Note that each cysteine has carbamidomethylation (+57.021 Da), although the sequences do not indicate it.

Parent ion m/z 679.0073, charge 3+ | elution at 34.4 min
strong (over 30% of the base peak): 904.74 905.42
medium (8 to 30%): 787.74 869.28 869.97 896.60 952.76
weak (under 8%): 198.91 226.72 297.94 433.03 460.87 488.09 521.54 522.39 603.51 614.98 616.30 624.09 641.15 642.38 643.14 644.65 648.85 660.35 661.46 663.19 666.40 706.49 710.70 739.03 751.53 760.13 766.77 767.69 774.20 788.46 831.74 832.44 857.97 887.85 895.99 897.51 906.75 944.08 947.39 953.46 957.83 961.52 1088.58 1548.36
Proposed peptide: LLAYYDAHPDFIQPESR (very high)
Modified residues: none
Precursor error: +7.6 ppm
Bond coverage: 9 of 16
Protein: Methionine--tRNA ligase (metG, A0A2T5IPC9)
Residues: 183-199
Order not fixed by the main ion series: A7-H8, P9-I12, P14-R17
Peak labels:
ion	m/z
y4	488.09
y5	616.30
y9	1088.58
y11(2+)	648.85
y12(2+)	706.49
y13(2+)	787.74
y14(2+)	869.28
y15(2+)	904.74
y15(3+)	603.51
y16(2+)	961.52
b3	297.94
b4	460.87
b13(2+)	774.20
y15-NH3(2+)	896.60
b11-H2O(2+)	644.65
y16-NH3(2+) or y16-H2O(2+)	952.76

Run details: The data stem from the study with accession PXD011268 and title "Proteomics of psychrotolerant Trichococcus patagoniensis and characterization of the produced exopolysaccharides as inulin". The specimen is from Trichococcus patagoniensis. Sample details: strain: DSM 18806T; material: cells; treatment: growth at 0 °C; extract: French press lysate, in-gel tryptic digest; fraction: gel slice b. Proteolytic enzyme: trypsin. Run on LTQ Orbitrap, fragmented with CID. Fragment masses are of low resolution, good to about 0.5 m/z.